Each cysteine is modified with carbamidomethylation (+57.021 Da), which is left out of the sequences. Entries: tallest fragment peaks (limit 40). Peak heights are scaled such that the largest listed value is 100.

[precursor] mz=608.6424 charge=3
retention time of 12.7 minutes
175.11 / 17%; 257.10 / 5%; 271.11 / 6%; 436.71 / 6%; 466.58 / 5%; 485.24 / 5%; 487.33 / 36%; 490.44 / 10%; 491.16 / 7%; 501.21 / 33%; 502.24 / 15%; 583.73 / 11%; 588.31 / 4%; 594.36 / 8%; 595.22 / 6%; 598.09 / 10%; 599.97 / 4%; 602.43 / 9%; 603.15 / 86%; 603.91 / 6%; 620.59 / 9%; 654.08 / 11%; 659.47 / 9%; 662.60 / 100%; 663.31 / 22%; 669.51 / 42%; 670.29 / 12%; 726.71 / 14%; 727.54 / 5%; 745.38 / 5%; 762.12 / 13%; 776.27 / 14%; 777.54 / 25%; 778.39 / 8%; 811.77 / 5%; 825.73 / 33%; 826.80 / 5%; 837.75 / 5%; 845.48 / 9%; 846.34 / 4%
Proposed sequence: NRTEPPAGRGEGDNVVR
Match confidence: 99%
Next best: none close
Modifications: none
Formula: C73H122N28O27
Share of listed intensity explained: 61%
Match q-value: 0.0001
Measured neutral mass: 1822.905 Da
Order not fixed by the main ion series: N1-R2, T3-E4, P6-R9, G10-E11, N14-V15
Peaks accounted for: [(175.11, "y1+"), (257.10, "y2-NH3+"), (271.11, "b2+"), (487.33, "y4+"), (490.44, "b9++"), (501.21, "b4+ or y9++"), (583.73, "b11++"), (598.09, "b5+"), (602.43, "y5+"), (659.47, "y6+"), (662.60, "y13++"), (669.51, "b13++"), (726.71, "b14++ or y14++"), (776.27, "b15++"), (777.54, "y15++"), (825.73, "b16++"), (845.48, "y8+"), (846.34, "y8+ isotope")]

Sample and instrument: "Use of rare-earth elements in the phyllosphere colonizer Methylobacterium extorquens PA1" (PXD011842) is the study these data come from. This sample is of Methylorubrum extorquens PA1 origin. Sample conditions: strain: PA1; material: bacterial cells. Digested with trypsin. Setup: Orbitrap Fusion, HCD. The fragment scans are low resolution (about ±0.5 m/z).